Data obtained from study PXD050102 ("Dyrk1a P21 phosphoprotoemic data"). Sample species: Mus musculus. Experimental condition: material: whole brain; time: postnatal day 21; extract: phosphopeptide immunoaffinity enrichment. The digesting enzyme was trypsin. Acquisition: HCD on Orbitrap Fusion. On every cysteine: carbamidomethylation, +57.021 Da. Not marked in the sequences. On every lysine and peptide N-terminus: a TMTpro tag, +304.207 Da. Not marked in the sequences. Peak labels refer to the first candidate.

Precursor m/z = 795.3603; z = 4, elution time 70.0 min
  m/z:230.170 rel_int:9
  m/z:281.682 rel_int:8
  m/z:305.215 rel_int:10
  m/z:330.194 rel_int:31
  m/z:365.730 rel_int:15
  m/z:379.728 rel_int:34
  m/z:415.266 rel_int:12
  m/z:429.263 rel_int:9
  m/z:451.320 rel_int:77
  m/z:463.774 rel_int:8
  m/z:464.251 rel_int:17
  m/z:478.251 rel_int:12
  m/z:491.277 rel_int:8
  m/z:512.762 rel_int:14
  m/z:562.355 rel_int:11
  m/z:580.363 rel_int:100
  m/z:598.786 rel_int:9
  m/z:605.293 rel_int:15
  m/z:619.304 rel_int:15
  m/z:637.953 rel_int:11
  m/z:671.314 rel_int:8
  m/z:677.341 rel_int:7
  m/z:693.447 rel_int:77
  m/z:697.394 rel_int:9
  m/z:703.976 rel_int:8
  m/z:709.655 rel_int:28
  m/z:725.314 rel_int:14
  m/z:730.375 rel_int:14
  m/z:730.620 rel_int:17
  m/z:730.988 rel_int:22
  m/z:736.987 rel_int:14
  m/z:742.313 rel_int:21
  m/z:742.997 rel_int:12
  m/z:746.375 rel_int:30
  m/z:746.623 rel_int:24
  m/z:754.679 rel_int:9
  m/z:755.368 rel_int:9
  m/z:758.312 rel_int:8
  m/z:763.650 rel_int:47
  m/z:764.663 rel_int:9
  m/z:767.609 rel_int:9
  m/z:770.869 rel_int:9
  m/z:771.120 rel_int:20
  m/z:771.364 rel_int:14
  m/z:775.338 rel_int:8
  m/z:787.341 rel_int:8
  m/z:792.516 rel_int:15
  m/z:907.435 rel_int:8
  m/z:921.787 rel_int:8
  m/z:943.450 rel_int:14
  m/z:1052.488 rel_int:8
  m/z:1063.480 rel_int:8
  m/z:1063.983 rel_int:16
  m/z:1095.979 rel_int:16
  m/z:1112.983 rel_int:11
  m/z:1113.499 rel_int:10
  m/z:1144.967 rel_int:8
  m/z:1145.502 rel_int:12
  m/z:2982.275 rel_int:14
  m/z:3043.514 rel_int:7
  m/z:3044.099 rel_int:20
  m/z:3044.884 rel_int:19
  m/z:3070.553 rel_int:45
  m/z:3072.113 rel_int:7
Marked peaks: y1 at 451.32, y2 at 580.36, y3 at 693.45, y4 at 792.52, b5++ at 478.25, y2-H2O at 562.36, y2-H2O++ at 281.68, y16-H3PO4++ at 1063.48, b3-H3PO4++ at 330.19, b4-H3PO4++ at 379.73, b5-H3PO4++ at 429.26, b6-H3PO4++ at 512.76, b8-H3PO4++ at 598.79, b17-H3PO4++ at 1144.97, parent-H3PO4++++ at 770.87, intact tag at 305.22, parent-H3PO4++++ isotope at 771.12, y16-H3PO4++ isotope at 1063.98
Top candidate: RES[+79.9663]VVS[+79.9663]GDDRAEEDM[+15.9949]DDVLEK (confidence 90%)
PTMs: phosphorylation on S3, phosphorylation on S6 and oxidation on M15; Intensity explained: 42%; Cleavages seen: 5 of 20; From protein: Microtubule-associated protein 1B (Map1b, P14873); Measured neutral mass: 3177.412 Da